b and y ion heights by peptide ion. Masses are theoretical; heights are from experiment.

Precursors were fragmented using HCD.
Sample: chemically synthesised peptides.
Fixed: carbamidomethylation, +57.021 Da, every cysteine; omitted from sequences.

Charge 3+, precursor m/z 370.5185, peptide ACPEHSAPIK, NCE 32
[147.113, 100%] [y1];
[232.075, 40%] [b2];
[260.197, 16%] [y2];
[326.692, 42%] [y6^2];
[341.634, 3%] [b6^2];
[357.250, 71%] [y3];
[391.214, 6%] [y7^2];
[428.287, 25%] [y4];
[439.740, 29%] [y8^2];
[515.319, 41%] [y5];
[519.755, 2%] [y9^2];
[652.378, 48%] [y6];
[682.261, 13%] [b6];
[753.298, 2%] [b7];
[781.420, 22%] [y7]

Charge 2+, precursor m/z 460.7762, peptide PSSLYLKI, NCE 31
[132.102, 30%] [y1];
[185.092, 43%] [b2];
[260.197, 100%] [y2];
[272.124, 26%] [b3];
[373.281, 23%] [y3];
[385.208, 29%] [b4];
[536.344, 25%] [y4];
[548.271, 54%] [b5];
[661.356, 18%] [b6];
[736.460, 31%] [y6];
[823.492, 91%] [y7]

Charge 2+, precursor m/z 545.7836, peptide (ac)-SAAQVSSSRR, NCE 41
[175.119, 100%] [y1];
[201.087, 49%] [b2];
[272.124, 93%] [b3];
[296.662, 6%] [y5^2];
[331.220, 3%] [y2];
[346.196, 12%] [y6^2];
[400.183, 21%] [b4];
[410.225, 13%] [y7^2];
[418.252, 3%] [y3];
[445.744, 26%] [y8^2];
[481.262, 15%] [y9^2];
[499.251, 6%] [b5];
[505.284, 6%] [y4];
[592.316, 23%] [y5];
[691.385, 15%] [y6];
[819.443, 10%] [y7];
[890.480, 5%] [y8];
[916.448, 9%] [b9]

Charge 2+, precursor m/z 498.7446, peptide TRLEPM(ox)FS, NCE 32
[106.050, 6%] [y1];
[250.645, 4%] [b4^2];
[253.118, 34%] [y2];
[258.156, 8%] [b2];
[299.171, 56%] [b5^2];
[371.240, 5%] [b3];
[372.689, 25%] [b6^2];
[400.154, 2%] [y3];
[446.223, 3%] [b7^2];
[497.206, 13%] [y4];
[500.283, 100%] [b4];
[597.336, 20%] [b5];
[744.371, 96%] [b6];
[891.439, 3%] [b7]

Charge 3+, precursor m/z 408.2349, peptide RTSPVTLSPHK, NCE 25
[147.113, 7%] [y1];
[221.624, 24%] [b4^2];
[234.632, 2%] [y4^2];
[271.158, 2%] [b5^2];
[284.172, 21%] [y2];
[291.174, 9%] [y5^2];
[321.682, 22%] [b6^2];
[341.698, 17%] [y6^2];
[345.188, 75%] [b3];
[381.224, 39%] [y3];
[421.740, 2%] [b8^2];
[439.758, 1%] [y8^2];
[442.241, 6%] [b4];
[468.257, 43%] [y4];
[538.796, 5%] [b10^2];
[541.309, 64%] [b5];
[581.341, 42%] [y5];
[642.357, 32%] [b6];
[682.388, 100%] [y6];
[755.441, 2%] [b7];
[781.457, 2%] [y7]

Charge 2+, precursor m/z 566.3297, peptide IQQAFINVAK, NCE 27
[147.113, 25%] [y1];
[218.150, 6%] [y2];
[242.150, 45%] [b2];
[370.208, 8%] [b3];
[431.261, 11%] [y4];
[509.788, 10%] [y9^2];
[544.345, 12%] [y5];
[691.414, 19%] [y6];
[762.451, 32%] [y7];
[890.509, 100%] [y8];
[985.547, 37%] [b9]